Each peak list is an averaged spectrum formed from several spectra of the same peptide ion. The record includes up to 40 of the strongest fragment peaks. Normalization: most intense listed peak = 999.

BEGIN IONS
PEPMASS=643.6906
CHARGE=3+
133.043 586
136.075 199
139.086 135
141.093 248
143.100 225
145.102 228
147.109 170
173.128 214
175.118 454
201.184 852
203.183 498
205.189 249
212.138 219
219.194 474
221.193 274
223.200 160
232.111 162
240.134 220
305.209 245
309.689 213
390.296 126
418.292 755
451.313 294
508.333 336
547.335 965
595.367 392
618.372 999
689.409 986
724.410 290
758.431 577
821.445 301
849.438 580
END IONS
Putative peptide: [iTRAQ8plex]-LEAAC[Carbamidomethyl]VGTVESGK[iTRAQ8plex]
How sure: confident
PTMs: an iTRAQ 8-plex tag on the N-terminus, carbamidomethylation on C5 and an iTRAQ 8-plex tag on K13; Molecular formula: C68[13C]14H141N21[15N]2O27S; Theoretical neutral mass: 1928.0498 Da; Species: Arabidopsis thaliana
Marked peaks: y1 at 451.313, y2 at 508.333, y3 at 595.367, y4 at 724.410, b1 at 418.292, b2 at 547.335, b3 at 618.372, b4 at 689.409, b5 at 849.438, a1 at 390.296, a5 at 821.445, C(cam) immonium at 133.043, whole tag at 305.209

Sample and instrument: organism=Arabidopsis thaliana. Fragmented by HCD.